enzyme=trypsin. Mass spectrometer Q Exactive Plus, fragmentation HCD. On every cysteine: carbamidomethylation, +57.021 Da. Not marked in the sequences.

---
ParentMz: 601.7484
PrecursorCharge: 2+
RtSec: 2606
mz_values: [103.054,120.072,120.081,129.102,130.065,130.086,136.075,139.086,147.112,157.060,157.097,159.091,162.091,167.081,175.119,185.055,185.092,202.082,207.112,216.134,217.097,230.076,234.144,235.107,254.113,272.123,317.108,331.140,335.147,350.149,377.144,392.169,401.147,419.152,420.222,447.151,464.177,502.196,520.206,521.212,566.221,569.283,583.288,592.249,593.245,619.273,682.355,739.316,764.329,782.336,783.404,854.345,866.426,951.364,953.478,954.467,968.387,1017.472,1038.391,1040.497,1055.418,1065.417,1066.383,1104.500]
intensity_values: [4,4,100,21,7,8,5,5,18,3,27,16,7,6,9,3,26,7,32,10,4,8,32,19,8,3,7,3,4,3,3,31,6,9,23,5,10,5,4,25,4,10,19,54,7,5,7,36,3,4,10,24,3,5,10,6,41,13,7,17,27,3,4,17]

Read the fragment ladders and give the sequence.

For the precursor at m/z 601.7484 in charge state 2+, the neutral mass is 1201.482 Da.

In the y series, reading runs from the C-terminus and begins at water plus a proton (19.018):
y1 175.119: +156.101 = R
y2 335.147: +160.028 = C(+57.02)
y3 392.169: +57.022 = G
y4 521.212: +129.043 = E
y5 592.249: +71.037 = A
y6 739.316: +147.067 = F
y7 854.345: +115.029 = D
y8 968.387: +114.042 = N
y9 1055.418: +87.031 = S
From the final y ion to the full peptide (MH+): 147.07 = F

b ladder from the N-terminus, baseline proton = 1.007:
b2 235.107: +234.100 = a gap that may be A + Y, or F + S, or H + P (this step gives no order)
b4 464.177: +229.070 = a gap that may be D + N (this step gives no order)

The match is FSNDFAEGCR (calculated mass 1201.482 Da).

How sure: 99%
Peak assignments:
mz,ion
120.081,imm F
175.119,y1
202.082,internal SN
207.112,a2
217.097,b2-H2O
230.076,internal ND
235.107,b2
317.108,internal SND
331.140,b3-H2O
335.147,y2
377.144,internal NDF
392.169,y3
447.151,b4-NH3
464.177,b4
521.212,y4
592.249,y5
739.316,y6
854.345,y7
951.364,y8-NH3
968.387,y8
1038.391,y9-NH3
1055.418,y9